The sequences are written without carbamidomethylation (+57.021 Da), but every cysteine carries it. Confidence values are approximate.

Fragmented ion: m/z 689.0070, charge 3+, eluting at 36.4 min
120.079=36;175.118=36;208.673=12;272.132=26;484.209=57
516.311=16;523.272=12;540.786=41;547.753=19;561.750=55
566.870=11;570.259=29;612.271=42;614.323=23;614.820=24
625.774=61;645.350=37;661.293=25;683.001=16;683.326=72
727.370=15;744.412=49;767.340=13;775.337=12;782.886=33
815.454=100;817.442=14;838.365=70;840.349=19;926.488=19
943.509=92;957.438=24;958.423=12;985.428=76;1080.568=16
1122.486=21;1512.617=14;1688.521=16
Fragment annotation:
120.079: imm. F
175.118: y1
272.132: b2
484.209: b4
516.311: y4
540.786: y9^2
561.750: b9^2
612.271: b5
614.323: y10^2
614.820: y10^2+i
625.774: b10^2
645.350: y5
661.293: b11^2
683.001: p-18^3
683.326: p-17^3
727.370: y12^2
744.412: y6
775.337: b13^2
782.886: y13-17^2
815.454: y7
838.365: b7
926.488: y8-17
943.509: y8
957.438: a8
985.428: b8
1080.568: y9
1122.486: b9
Likeliest peptide: RDPDQPEFHQAVEEVLR (near certain, 99%)
Modifications: none | Elemental formula: C89H137N27O30 | Calculated mass: 2064.0025 Da | Error: -1.6 ppm | Backbone bonds with an ion: 11 of 16 | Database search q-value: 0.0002 | Residues the ladder does not order: R1-D2, P3-D4, P6-E7, E14-L16

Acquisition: Digest: trypsin. Measured on Orbitrap Exploris 480 (HCD).